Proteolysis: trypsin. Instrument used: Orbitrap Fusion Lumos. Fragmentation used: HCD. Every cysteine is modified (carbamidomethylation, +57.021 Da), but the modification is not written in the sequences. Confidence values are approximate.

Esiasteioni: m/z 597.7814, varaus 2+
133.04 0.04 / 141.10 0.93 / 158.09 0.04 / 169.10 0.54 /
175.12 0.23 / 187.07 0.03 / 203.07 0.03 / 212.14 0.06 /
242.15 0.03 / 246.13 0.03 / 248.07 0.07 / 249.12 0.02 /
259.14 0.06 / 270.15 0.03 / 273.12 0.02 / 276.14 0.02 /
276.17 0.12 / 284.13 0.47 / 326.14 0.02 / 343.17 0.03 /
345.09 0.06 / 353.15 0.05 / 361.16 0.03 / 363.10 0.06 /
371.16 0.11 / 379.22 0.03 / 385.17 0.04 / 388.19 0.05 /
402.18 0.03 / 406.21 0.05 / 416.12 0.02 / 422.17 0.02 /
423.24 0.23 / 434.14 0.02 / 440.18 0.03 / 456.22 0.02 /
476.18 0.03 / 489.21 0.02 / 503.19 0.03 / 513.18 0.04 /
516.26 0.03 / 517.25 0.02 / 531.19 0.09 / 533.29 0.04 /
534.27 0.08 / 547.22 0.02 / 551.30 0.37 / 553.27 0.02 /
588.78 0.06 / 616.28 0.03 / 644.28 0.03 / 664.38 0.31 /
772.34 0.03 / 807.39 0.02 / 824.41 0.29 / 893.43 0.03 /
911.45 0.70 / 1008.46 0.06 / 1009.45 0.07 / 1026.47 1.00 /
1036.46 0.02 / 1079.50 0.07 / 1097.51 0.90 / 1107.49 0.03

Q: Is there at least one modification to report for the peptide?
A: No.

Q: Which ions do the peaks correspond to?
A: 133.04 is imm C(cam); 141.10 is a2; 158.09 is y1-NH3; 169.10 is b2; 175.12 is y1; 187.07 is internal-AD; 203.07 is internal-DS; 242.15 is internal-IQ; 248.07 is internal-SC; 249.12 is internal-FT; 259.14 is y2-NH3; 276.14 is internal-QF; 276.17 is y2; 284.13 is b3; 345.09 is internal-DSC-H2O; 353.15 is b4-H2O; 361.16 is internal-SCI; 363.10 is internal-DSC; 371.16 is b4; 402.18 is internal-CIQ; 406.21 is y3-NH3; 423.24 is y3; 434.14 is internal-ADSC; 476.18 is internal-DSCI; 489.21 is internal-SCIQ; 503.19 is a5; 513.18 is b5-H2O; 531.19 is b5; 533.29 is y4-H2O; 534.27 is y4-NH3; 551.30 is y4; 588.78 is precursor-H2O++; 616.28 is a6; 644.28 is b6; 664.38 is y5; 772.34 is b7; 807.39 is y6-NH3; 824.41 is y6; 893.43 is y7-H2O; 911.45 is y7; 1008.46 is y8-H2O; 1009.45 is y8-NH3; 1026.47 is y8; 1079.50 is y9-H2O; 1097.51 is y9

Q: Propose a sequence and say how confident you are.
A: PADSCIQFTR 0.99

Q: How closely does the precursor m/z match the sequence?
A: Since the calculated m/z is 597.7822, the error works out to -1.4 ppm.

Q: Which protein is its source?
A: B-cell lymphoma 6 protein (BCL6, P41182), residues 4 to 13.